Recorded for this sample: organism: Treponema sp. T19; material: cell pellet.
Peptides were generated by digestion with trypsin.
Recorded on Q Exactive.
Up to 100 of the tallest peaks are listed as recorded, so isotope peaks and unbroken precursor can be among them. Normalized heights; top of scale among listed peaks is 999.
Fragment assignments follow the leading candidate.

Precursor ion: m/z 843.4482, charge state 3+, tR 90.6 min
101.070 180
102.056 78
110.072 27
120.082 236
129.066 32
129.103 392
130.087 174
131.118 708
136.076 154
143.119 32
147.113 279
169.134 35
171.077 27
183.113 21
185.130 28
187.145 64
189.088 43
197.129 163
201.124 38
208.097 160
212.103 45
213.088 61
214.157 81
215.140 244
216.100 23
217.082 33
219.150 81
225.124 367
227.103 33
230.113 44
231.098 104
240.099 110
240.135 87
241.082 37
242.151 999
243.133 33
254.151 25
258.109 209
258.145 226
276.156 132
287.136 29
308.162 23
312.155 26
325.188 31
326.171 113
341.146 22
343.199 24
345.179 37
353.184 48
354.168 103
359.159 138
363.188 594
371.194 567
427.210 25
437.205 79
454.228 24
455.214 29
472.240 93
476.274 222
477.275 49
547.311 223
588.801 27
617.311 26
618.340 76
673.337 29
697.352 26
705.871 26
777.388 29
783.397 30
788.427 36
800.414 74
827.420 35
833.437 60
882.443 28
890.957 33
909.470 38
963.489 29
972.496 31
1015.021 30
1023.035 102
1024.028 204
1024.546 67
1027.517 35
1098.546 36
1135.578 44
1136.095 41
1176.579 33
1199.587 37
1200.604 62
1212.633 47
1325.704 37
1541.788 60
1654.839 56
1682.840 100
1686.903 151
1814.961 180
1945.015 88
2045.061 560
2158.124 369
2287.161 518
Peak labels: b2 = 242.15, y3 = 363.19, b3 = 371.19, y18 = 2045.06, y20 = 2287.16, y1-H2O = 129.10, y19 = 2158.12, b2-NH3 = 225.12, y1 = 147.11, IT internal = 215.14, y2-H2O = 258.15, y5 = 547.31, y4 = 476.27, QE internal = 258.11, imm(Q) = 101.07, y16 = 1814.96, y1-NH3 = 130.09, IT-H2O internal = 197.13, y15 = 1686.90, TEQ internal = 359.16, y2 = 276.16, QE-H2O internal = 240.10, TE internal = 231.10, b3-NH3 = 354.17, y18^2+ = 1023.04, QEIT internal = 472.24, a2 = 214.16, imm(E) = 102.06, y6 = 618.34, IT-CO internal = 187.15, TE-H2O internal = 213.09, y8 = 833.44, y4 iso1 = 477.28, b3-H2O = 353.18, QE-CO internal = 230.11, y20-NH3^2+ = 1135.58, ES-CO internal = 189.09, LS internal = 201.12, y3-H2O = 345.18, ES internal = 217.08, EI internal = 243.13, y17^2+ = 972.50, SQA internal = 287.14, y17-H2O^2+ = 963.49, AL internal = 185.13, b6-NH3 = 697.35, a3 = 343.20, SQ internal = 216.10, TEQ-H2O internal = 341.15, LS-H2O internal = 183.11
Potential peptides:
* LQEITEQLNVLREESQAALSEK, 99%
Chemical formula: C107H182N30O40
Monoisotopic mass: 2527.3130 Da
Mass error: +3.9 ppm
Intensity explained: 71%
Bond coverage: 13 of 21
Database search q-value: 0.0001
From protein: Uncharacterized protein (HMPREF9195_00429, A0AA87NTM1)
Protein positions: 439-460
Measured neutral mass: 2527.323 Da
Order not fixed by the main ion series: L1-Q2, L8-E14, S15-Q16